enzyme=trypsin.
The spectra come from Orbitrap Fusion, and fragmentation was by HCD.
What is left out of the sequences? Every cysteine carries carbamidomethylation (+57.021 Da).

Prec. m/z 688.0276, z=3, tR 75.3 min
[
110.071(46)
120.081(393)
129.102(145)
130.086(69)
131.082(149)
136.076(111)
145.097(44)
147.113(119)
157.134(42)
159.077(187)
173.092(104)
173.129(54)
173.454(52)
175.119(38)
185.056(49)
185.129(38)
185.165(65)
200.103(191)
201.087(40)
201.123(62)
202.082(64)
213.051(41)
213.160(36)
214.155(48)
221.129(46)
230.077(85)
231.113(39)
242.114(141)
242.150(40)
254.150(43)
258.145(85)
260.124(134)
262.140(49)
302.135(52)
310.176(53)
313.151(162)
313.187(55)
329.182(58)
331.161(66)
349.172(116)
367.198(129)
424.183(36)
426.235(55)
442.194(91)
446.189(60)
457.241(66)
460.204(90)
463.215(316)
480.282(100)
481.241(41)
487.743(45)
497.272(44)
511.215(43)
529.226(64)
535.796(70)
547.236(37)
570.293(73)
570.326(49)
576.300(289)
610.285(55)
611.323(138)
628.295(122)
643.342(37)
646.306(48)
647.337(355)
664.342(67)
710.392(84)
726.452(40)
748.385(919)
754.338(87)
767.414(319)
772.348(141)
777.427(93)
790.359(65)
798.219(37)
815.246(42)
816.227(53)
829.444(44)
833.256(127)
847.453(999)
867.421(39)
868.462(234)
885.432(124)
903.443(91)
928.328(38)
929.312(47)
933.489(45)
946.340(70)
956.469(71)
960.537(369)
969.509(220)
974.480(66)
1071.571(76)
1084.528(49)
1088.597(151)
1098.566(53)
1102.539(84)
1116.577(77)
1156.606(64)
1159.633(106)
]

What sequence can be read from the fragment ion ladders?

Given a precursor m/z of 688.0276 and a charge of 3+, the neutral mass equals 2061.061 Da.

y fragments, read from the C-terminus, starting with one water and one proton (19.018):
y1 147.113: +128.095 = K
y2 262.140: +115.027 = D
y3 349.172: +87.032 = S
y4 463.215: +114.043 = N
y5 576.300: +113.085 = L/I
y6 647.337: +71.037 = A
y7 748.385: +101.048 = T
y8 847.453: +99.068 = V
y9 960.537: +113.084 = L/I
y10 1088.597: +128.060 = Q
y11 1159.633: +71.036 = A
Delta (MH+ - last y): 902.44 = unidentified residues

Here is the b series, read from the N-terminus and starting from a proton (1.007):
b2 159.077: +158.070 = a gap (could be A + S, or G + T, in either order)
b3 260.124: +101.047 = T
b4 331.161: +71.037 = A
b5 460.204: +129.043 = E
b6 547.236: +87.032 = S
b7 646.306: +99.070 = V
b9 790.359: +144.053 = a gap (could be G + S, in either order)
b10 903.443: +113.084 = L/I
b11 974.480: +71.037 = A
b12 1102.539: +128.059 = Q

Putting the steps together: [gap 158.070]TAESV[gap 144.053]LAQLVTALNSDK. This is not a full sequence. Mass does not tell L from I, so L stands for either.

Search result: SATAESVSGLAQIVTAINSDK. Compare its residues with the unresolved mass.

- SA: calculated 158.069, observed 158.070
- SG: calculated 144.053, observed 144.053
The whole peptide comes to 2061.059 Da, against 2061.061 measured.

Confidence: high
Assignments:
- 847.45: y8
- 748.39: y7
- 960.54: y9
- 647.34: y6
- 463.22: y4
- 576.30: y5
- 200.10: internal AQ
- 159.08: b2
- 313.15: b4-18
- 1088.60: y10
- 131.08: a2
- 129.10: y1-18
- 242.11: b3-18
- 772.35: b9-18
- 260.12: b3
- 885.43: b10-18
- 628.30: b7-18
- 147.11: y1
- 349.17: y3
- 1159.63: y11
- 173.09: internal AT
- 903.44: b10
- 442.19: b5-18
- 460.20: b5
- 258.15: internal SGL
- 1102.54: b12
- 1071.57: y10-17
- 956.47: b11-18
- 535.80: y10-18^2
- 130.09: y1-17
- 974.48: b11
- 331.16: b4
- 790.36: b9
- 185.17: internal IV-28
- 202.08: internal NS
- 529.23: b6-18
- 201.12: internal VT
- 446.19: y4-17
- 329.18: internal SGLA
- 313.19: internal LAQ
- 173.13: internal VT-28
- 302.14: internal TAE
- 1084.53: b12-18
- 262.14: y2
- 646.31: b7
- 214.16: internal QI-28
- 145.10: internal AT-28
- 829.44: y8-18
- 157.13: internal LA-28
- 201.09: internal AE
- 242.15: internal QI
- 185.13: internal LA
- 547.24: b6
- 213.16: internal IV
Looks chimeric with: DNGNDDSDIFTTGVMLGYK, 3+, precursor 687.97. Ions: b2 230.08, y2 310.18, y3 367.20, y4 480.28, y5 611.32, y6 710.39, y7 767.41, b8 833.26, y8 868.46, b9 946.34, y9 969.51, y10 1116.58